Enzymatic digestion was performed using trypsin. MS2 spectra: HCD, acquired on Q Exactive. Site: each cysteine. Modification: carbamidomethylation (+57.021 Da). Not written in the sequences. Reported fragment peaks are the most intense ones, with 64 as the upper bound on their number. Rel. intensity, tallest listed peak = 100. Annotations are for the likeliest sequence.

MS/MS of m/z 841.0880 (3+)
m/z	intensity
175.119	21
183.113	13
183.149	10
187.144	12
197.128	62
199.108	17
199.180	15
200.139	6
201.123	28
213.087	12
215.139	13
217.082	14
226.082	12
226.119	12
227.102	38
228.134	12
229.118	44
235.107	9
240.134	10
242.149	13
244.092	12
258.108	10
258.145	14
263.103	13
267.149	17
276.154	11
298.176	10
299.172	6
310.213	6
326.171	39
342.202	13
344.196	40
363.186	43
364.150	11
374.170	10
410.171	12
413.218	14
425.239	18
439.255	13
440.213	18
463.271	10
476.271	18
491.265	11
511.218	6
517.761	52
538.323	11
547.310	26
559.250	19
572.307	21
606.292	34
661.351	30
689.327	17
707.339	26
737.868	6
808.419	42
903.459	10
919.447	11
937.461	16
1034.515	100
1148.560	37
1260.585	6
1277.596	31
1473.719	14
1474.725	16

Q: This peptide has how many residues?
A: A total of 22 residues.

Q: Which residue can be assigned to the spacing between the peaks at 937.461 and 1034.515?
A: Taking the difference yields 97.054, in agreement with proline (P), residue mass 97.053.

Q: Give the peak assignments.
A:
ion	m/z
y2 +EK	276.154
y3 +S	363.186
y4 +L	476.271
y5 +A	547.310
y6 +N	661.351
y7 +F	808.419
y8 +E	937.461
y9 +P	1034.515
y9²⁺	517.761
y10 +N	1148.560
y11 +E	1277.596
y13 +PV	1473.719
b2 +LD	229.118
b3 +I	342.202
b4 +P	439.255
b5 +V	538.323
y2-H2O	258.145
y8-H2O	919.447
a2	201.123
int. PV	197.128
int. TP	199.108
int. DT	217.082
int. EN-H2O	226.082
int. PE	227.102
int. FD-CO	235.107
int. EN	244.092
int. FD	263.103
int. TPV	298.176
int. NAL	299.172
int. IPV	310.213
int. DIP	326.171
int. PVF	344.196
int. FDT	364.150
int. PEF	374.170
int. FFD	410.171
int. DIPV	425.239
int. PVEN	440.213
int. PVFF	491.265
int. FFDT	511.218
int. PEFNA	559.250
int. PVFFD	606.292
int. PVFFDT	707.339
y13 iso1	1474.725

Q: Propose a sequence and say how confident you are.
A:
#1 LDIPVFFDTPVENPEFNALSEK (confidence 0.99)

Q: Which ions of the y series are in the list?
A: y2, y3, y4, y5, y6, y7, y8, y9, y10, y11 and y13.